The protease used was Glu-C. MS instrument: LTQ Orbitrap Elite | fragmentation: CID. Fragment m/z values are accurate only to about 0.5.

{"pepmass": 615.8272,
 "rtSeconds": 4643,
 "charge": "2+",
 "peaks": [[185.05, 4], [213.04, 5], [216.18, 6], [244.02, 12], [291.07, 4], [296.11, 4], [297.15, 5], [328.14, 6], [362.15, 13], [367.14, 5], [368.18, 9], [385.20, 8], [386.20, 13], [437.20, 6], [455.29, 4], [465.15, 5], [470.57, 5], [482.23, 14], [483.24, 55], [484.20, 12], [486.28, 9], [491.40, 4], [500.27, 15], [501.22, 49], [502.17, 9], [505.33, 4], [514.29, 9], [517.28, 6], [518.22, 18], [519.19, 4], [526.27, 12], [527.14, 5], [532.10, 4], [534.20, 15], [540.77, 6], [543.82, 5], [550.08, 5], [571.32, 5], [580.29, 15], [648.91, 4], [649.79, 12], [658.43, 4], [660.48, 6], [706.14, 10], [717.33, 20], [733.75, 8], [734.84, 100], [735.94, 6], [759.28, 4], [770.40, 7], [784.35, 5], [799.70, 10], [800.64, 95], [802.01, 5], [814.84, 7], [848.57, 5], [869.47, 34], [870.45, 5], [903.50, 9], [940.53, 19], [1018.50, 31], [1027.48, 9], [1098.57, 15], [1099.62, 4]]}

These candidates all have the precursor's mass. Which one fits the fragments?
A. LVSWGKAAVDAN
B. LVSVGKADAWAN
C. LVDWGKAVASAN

Choose C, LVDWGKAVASAN.

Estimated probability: 0.99
Annotated peaks:
b2 213.04
y3 291.07
b3 328.14
y4 362.15
a4 486.28
b4 514.29
b5 571.32
y7 660.48
y8 717.33
b7 770.40
b8 869.47
b8 iso1 870.45
y9 903.50
b9 940.53
y10 1018.50
b10 1027.48
b11 1098.57